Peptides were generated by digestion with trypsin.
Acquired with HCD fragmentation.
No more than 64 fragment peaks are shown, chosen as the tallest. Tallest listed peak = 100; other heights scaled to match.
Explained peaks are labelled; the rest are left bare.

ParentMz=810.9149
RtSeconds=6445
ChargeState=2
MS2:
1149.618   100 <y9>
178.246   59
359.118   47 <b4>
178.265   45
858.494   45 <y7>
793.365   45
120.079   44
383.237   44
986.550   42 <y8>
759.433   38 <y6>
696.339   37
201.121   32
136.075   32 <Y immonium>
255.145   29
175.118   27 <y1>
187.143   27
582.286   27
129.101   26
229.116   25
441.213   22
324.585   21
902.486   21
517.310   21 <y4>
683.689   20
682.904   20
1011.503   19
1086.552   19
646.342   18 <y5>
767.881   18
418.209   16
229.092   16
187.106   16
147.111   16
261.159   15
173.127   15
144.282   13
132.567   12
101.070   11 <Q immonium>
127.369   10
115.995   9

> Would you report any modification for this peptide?
No.

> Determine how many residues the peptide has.
14 residues long.

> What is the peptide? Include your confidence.
- DGADIYQVLEQTIR 99%

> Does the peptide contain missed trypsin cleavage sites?
Zero.

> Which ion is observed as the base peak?
The peak at m/z 1149.618 is y9: the last 9 residues (YQVLEQTIR), charge 1+.

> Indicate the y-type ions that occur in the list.
y1, y4, y5, y6, y7, y8 and y9.